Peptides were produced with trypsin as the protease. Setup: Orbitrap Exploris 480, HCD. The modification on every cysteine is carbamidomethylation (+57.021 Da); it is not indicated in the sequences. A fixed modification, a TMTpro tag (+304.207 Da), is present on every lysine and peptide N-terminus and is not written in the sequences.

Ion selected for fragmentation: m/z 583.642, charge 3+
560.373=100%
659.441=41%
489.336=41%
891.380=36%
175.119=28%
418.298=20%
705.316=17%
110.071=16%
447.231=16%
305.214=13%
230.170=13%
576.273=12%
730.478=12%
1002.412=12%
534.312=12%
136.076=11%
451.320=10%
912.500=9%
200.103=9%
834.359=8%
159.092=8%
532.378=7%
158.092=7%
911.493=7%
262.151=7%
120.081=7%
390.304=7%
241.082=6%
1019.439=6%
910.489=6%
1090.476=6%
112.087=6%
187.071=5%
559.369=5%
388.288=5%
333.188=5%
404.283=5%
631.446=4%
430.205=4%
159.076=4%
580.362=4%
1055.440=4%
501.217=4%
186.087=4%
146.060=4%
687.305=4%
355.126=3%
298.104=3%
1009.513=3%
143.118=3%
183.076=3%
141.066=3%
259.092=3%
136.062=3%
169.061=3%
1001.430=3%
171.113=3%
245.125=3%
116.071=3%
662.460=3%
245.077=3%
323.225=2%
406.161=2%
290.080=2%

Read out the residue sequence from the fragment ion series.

The precursor m/z of 583.642 at charge 3+ translates to a neutral mass of 1747.904 Da.

The y ladder begins at 19.018 (water plus a proton) and is read from the C-terminus:
y1 175.119: +156.101 = R
y2 262.151: +87.032 = S
y3 333.188: +71.037 = A
y4 447.231: +114.043 = N
y5 576.273: +129.042 = E
y6 705.316: +129.043 = E
y7 834.359: +129.043 = E
y8 891.380: +57.021 = G
y9 1019.439: +128.059 = Q
y10 1090.476: +71.037 = A
How far from the last y ion to MH+? 658.44 = an unresolved gap

Beginning at a proton (1.007), read the b ions from the N-terminus:
b1 418.298: +417.291 = L/I with the terminal +304.21
b2 489.336: +71.038 = A
b3 560.373: +71.037 = A
b4 659.441: +99.068 = V
b5 730.478: +71.037 = A

The peptide in the match is LAAVAQGEEENASR, at 1747.903 Da by calculation. Telling L from I takes more than these masses.

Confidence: 99%
Fragment matches: Imm-R-NH3 (112.087); AS-H2O internal (141.066); AV-CO internal (143.118); y1-NH3 (158.092); AS internal (159.076); GE-H2O internal (169.061); AV internal (171.113); y1 (175.119); QG internal (186.087); GE internal (187.071); AQ internal (200.103); EE-H2O internal (241.082); y2-NH3 (245.125); EE internal (259.092); y2 (262.151); whole tag (305.214); y3 (333.188); a1 (390.304); b1 (418.298); y4-NH3 (430.205); y4 (447.231); b2 (489.336); y9-H2O 2+ (501.217); a3 (532.378); b3 (560.373); y5 (576.273); a4 (631.446); b4 (659.441); y6-H2O (687.305); y6 (705.316); b5 (730.478); y7 (834.359); y8 (891.380); y9-H2O (1001.430); y9-NH3 (1002.412); y9 (1019.439); y10 (1090.476)